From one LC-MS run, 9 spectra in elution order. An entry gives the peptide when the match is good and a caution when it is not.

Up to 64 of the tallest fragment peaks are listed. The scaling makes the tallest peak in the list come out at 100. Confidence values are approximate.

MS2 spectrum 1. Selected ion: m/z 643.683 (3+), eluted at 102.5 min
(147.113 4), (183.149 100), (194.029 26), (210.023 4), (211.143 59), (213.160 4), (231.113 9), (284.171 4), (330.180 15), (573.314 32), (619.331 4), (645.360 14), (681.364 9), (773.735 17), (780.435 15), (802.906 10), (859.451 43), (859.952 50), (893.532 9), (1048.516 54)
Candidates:
* PIINSQVKPFNATAYHK at M+1 | 90%
What each peak is:
147.113: y1
183.149: a2
211.143: b2
284.171: y2
802.906: y14 2+
859.451: y15 2+
859.952: y15 2+ isotope
1048.516: y9

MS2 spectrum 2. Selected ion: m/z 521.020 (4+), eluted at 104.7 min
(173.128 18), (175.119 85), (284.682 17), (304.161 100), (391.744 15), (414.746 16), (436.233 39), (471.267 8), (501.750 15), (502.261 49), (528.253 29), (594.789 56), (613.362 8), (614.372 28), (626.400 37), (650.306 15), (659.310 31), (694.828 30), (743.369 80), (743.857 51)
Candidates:
* LKQQPPAEWEQLGRDER at M+1 | 99%
What each peak is:
175.119: y1
304.161: y2
501.750: y8 2+
528.253: y13 3+
594.789: y9 2+
650.306: y10-H2O 2+
659.310: y10 2+
694.828: y11 2+

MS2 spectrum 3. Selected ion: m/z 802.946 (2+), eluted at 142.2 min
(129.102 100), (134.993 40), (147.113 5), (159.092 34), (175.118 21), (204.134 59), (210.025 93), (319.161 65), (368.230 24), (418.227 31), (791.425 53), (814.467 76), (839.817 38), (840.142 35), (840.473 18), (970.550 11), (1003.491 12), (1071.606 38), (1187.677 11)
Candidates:
* KYEITGVPSLVVN(+0.98)GK | 99%
What each peak is:
129.102: y1-H2O
147.113: y1
204.134: y2
319.161: y3
418.227: y4
791.425: b7
814.467: y8
970.550: y10
1071.606: y11
1187.677: b11

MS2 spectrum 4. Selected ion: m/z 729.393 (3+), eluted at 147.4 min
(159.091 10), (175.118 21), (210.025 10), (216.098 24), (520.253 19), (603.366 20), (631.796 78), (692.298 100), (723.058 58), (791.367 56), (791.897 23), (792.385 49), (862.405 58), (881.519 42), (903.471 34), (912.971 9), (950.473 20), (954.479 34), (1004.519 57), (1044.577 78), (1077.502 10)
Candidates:
* ARLNELLAYHTGQDLETIK at M+1 | 90%
What each peak is:
603.366: y5
791.897: b14 2+
881.519: b8
903.471: y8
954.479: b17-H2O 2+
1004.519: y9
1044.577: b9

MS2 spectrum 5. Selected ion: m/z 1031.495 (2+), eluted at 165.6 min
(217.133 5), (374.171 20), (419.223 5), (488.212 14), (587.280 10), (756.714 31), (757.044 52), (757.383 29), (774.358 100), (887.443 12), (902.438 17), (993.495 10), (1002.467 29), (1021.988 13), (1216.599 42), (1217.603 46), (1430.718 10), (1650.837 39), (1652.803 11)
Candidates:
* QEPFENVTIDIPEESQGK at M+2 | 80%
* QEPFEN(+0.98)VTIDIPEESQGK at M+1 | 5%
A deamidated peptide is hard to tell from a heavier isotope of the unmodified one.
What each peak is, taking the likeliest candidate:
374.171: int(EPF)
419.223: y4
488.212: int(PFEN)
587.280: int(PFENV)
774.358: y7
887.443: y8
1002.467: y9
1216.599: y11
1217.603: y11 isotope

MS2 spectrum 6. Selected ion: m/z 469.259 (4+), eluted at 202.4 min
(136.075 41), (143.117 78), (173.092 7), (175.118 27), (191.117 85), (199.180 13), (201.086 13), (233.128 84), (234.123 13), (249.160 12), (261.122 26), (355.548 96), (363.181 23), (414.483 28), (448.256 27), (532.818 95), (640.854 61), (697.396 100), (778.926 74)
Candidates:
* AFPYLTDLRQELHLR at M+2 | 90%
What each peak is:
136.075: Y immonium
175.118: y1
191.117: a2
233.128: int(PY-CO)
261.122: int(PY)
355.548: y8 3+
532.818: y8 2+
640.854: y10 2+
697.396: y11 2+
778.926: y12 2+

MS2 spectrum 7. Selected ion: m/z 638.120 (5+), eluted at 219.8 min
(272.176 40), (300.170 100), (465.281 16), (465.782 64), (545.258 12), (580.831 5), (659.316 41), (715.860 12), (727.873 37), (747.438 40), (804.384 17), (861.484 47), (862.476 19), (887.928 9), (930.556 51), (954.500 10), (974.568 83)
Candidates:
* GVVNREDLAEQSIDDLLDIDGIDEERAGK at M+2 | 60%
What each peak is:
545.258: y10 2+
659.316: y12 2+
715.860: y13 2+
804.384: y7
954.500: b9

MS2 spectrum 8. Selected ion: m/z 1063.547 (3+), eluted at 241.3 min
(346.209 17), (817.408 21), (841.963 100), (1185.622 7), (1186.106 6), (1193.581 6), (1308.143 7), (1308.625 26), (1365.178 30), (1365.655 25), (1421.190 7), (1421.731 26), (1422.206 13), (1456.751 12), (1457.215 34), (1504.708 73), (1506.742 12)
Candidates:
* ILDRFGDMQAELDPQRLEQEMVLLAQK at M+2 | 60%
What each peak is:
346.209: y3
817.408: b7
841.963: y14 2+
1185.622: y20 2+
1308.143: b22 2+
1421.190: b24 2+
1456.751: b25 2+
1504.708: b13

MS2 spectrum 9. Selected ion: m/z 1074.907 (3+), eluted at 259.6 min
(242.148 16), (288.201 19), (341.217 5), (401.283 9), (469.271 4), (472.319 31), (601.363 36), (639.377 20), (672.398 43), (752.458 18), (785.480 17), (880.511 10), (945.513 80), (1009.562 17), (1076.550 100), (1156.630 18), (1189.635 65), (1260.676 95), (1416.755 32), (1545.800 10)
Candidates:
* AGIVQGLLQEFSLSSQEGVALM(+15.99)C(+57.02)LAEALLR at M+3 | 90%
What each peak is:
242.148: b3
288.201: y2
341.217: b4
401.283: y3
469.271: b5
472.319: y4
601.363: y5
639.377: b7
672.398: y6
752.458: b8
785.480: y7
880.511: b9
945.513: y8
1009.562: b10
1156.630: b11

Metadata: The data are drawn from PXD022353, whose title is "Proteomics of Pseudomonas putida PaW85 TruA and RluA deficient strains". In terms of species, the sample is from Pseudomonas putida KT2440. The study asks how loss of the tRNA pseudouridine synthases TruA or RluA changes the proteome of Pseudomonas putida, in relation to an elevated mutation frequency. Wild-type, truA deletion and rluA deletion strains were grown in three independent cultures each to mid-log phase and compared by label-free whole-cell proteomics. Sample conditions: strain: PaW85 (KT2440 isogenic); material: whole cells; genotype: rluA deletion; medium: M9 glucose + casamino acids; time: mid-log phase. Peptides were generated by digestion with trypsin. The instrument in this experiment was LTQ Orbitrap XL.